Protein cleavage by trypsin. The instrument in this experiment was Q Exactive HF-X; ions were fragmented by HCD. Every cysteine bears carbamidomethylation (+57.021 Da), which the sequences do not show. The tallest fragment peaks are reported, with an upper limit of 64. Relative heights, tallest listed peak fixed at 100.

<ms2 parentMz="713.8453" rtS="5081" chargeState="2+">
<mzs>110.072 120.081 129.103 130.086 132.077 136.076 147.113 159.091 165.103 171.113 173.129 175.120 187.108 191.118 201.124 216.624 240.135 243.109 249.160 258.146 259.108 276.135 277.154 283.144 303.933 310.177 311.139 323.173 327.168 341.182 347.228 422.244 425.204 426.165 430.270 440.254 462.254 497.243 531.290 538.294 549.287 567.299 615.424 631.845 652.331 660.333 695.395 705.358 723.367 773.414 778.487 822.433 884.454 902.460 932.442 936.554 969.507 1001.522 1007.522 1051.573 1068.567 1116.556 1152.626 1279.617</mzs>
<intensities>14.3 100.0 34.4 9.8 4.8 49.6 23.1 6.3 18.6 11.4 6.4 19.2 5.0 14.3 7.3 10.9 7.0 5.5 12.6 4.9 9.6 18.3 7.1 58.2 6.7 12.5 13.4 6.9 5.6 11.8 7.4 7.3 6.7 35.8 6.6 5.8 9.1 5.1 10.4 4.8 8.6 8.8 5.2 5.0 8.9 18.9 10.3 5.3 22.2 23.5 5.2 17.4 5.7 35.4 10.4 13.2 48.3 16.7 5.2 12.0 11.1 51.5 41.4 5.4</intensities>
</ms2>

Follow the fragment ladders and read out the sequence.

The precursor sits at m/z 713.8453 with charge 2+, so the neutral mass is 1425.676 Da.

Stepping through the y ions from the C-terminus, beginning from water plus a proton (19.018):
y1 175.120: +156.102 = R
y 531.290: +356.170 = an unresolved gap
y 660.333: +129.043 = E
y 773.414: +113.081 = L/I
y 902.460: +129.046 = E
y 1001.522: +99.062 = V
y 1116.556: +115.034 = D
y 1279.617: +163.061 = Y
Step from the final y ion to the whole peptide (MH+): 147.07 = F

b series (read from the N-terminus; start 1.007, a proton):
b2 311.139: +310.132 = tentatively F + Y, order unknown
b3 426.165: +115.026 = D

These singly charged ions give only part of the sequence: FYDVELE[356.170]R. Leu and Ile weigh the same, so both are written L.

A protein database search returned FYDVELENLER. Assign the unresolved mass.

356.170 = NLE (calculated 356.170)
Its calculated mass is 1425.678 Da, and the precursor gives 1425.676.

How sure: high
Annotation: 120.081 is imm. F, 136.076 is imm. Y, 175.120 is y1, 283.144 is a2, 311.139 is b2, 426.165 is b3, 531.290 is y4, 660.333 is y5, 773.414 is y6, 884.454 is y7-H2O, 902.460 is y7, 1001.522 is y8, 1116.556 is y9, 1279.617 is y10
Probably mixed in: LGSTVFVANLDYK (2+, m/z 713.88): 147.113 is y1, 171.113 is b2, 258.146 is b3, 310.177 is y2, 425.204 is y3, 652.331 is y5, 723.367 is y6, 822.433 is y7, 969.507 is y8, 1068.567 is y9